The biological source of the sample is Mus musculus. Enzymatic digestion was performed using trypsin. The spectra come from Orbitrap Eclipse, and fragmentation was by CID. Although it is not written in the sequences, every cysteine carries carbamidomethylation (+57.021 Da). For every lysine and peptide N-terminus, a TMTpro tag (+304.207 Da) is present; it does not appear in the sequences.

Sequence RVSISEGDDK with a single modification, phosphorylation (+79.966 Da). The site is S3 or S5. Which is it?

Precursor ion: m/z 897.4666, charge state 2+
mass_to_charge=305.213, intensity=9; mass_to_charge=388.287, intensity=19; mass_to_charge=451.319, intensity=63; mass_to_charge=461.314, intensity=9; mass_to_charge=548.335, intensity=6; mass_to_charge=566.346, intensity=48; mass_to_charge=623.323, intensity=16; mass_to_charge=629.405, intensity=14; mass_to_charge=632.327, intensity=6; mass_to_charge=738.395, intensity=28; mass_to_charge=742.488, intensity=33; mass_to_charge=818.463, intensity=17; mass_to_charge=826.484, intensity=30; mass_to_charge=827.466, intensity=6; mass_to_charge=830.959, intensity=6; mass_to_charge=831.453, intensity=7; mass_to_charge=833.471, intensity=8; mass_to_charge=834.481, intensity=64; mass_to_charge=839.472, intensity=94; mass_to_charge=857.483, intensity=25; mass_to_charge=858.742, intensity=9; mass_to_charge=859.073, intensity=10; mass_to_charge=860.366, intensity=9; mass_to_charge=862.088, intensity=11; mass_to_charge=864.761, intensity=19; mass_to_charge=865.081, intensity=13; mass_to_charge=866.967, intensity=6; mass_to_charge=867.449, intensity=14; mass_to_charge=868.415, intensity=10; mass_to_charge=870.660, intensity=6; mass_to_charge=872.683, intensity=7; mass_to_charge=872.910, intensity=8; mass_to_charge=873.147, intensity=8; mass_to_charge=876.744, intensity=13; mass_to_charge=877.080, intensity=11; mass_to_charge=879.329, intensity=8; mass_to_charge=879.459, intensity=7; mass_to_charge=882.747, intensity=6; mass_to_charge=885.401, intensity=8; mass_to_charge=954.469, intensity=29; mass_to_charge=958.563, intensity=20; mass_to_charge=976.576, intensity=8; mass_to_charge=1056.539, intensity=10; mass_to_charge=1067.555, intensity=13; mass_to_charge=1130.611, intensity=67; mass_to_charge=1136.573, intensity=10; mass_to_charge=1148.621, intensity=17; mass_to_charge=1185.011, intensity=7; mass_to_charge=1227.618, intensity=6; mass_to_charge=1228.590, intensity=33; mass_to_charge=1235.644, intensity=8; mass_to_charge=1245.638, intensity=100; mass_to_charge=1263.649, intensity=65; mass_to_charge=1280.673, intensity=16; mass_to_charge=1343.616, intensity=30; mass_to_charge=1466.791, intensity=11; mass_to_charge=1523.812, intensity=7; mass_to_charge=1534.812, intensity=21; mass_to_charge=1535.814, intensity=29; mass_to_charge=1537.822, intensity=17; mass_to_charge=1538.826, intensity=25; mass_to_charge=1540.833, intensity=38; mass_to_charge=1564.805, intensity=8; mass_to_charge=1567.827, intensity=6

The signal assigned to y6 at 954.469 and y7 at 1067.555 is compatible with S3 and not with S5. S3 bears the modification, and the peptide is RVS[Phospho]ISEGDDK.

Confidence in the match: 99%
Identified fragments: 305.213 [cleaved tag], 451.319 [y1], 461.314 [b1], 548.335 [y2-H2O], 566.346 [y2], 623.323 [b9-H3PO4^2+], 629.405 [b3-H3PO4], 738.395 [y4], 742.488 [b4-H3PO4], 954.469 [y6], 958.563 [b6-H3PO4], 1056.539 [b6], 1067.555 [y7], 1130.611 [b8-H3PO4], 1136.573 [y8-H3PO4], 1228.590 [b8], 1235.644 [y9-H3PO4], 1245.638 [b9-H3PO4], 1343.616 [b9]